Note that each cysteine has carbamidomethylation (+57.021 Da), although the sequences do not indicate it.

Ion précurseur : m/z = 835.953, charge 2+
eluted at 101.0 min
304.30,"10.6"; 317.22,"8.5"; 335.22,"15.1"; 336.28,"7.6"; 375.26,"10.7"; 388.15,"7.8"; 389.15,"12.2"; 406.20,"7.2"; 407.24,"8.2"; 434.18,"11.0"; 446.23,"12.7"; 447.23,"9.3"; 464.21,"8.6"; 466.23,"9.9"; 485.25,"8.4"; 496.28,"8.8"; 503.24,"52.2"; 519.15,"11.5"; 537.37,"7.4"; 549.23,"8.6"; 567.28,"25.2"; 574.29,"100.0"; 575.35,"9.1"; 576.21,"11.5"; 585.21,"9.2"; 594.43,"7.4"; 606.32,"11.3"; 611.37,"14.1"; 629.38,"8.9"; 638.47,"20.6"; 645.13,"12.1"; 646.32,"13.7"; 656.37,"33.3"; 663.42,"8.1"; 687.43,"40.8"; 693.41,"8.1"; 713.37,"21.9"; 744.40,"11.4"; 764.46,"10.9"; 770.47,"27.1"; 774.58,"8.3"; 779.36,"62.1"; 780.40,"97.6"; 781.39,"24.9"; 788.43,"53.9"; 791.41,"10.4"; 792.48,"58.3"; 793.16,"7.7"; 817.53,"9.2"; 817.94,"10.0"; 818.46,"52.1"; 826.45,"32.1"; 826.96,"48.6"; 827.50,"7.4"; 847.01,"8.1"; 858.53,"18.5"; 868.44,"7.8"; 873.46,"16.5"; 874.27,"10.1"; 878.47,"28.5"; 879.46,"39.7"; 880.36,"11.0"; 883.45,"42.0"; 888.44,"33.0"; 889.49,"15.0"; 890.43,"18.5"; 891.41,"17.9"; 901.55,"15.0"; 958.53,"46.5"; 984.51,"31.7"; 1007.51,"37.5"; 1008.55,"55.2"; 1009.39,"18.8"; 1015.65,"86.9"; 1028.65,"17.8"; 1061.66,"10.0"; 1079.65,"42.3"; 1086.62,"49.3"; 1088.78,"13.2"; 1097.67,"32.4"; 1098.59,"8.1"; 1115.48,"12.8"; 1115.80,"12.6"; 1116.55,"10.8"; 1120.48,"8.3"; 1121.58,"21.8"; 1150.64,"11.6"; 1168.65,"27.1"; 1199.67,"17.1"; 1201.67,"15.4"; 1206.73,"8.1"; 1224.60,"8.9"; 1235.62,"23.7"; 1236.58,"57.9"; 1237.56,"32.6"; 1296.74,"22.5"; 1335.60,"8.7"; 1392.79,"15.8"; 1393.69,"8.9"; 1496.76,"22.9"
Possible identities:
1. ASLEALAGGLTLAQAER	0.99
Modifications: none | Formula: C71H123N21O25 | Explained intensity: 41% | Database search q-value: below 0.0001 | Protein match: Adenylosuccinate lyase (AB1Y20_004926, A0AB34IXG3) | Position in protein: 67-83 | Taxon: Prymnesium parvum | Neutral mass: 1669.891 Da | Order not shown by the fragments: A1-A5
Explained peaks: y5 = 574.29 | y10 = 1015.65 | y7 = 788.43 | y4 = 503.24 | y11 = 1086.62 | parent-H2O^2 = 826.96 | y9 = 958.53 | b12-H2O = 1079.65 | b10 = 883.45 | y6 = 687.43 | b7 = 656.37 | b12 = 1097.67 | b11 = 984.51 | b9 or y7-H2O = 770.47 | b13 = 1168.65 | b6-H2O = 567.28 | b16 = 1496.76 | b14 = 1296.74 | b8 = 713.37 | y12 = 1199.67 | y8 = 901.55 | b13-H2O = 1150.64 | y3 = 375.26 | y2 = 304.30 | b6 = 585.21 | y5 isotope = 575.35 | y4-H2O = 485.25 | b12 isotope = 1098.59

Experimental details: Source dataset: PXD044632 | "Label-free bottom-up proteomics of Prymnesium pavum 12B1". Material from Prymnesium parvum was analysed. Experimental condition: strain: 12B1; material: lyophilized cell pellet; extract: tryptic peptides (urea/SDS lysate). Enzyme: trypsin. Instrument: Orbitrap Fusion; fragmentation: CID. The fragment scans are low resolution (about ±0.5 m/z).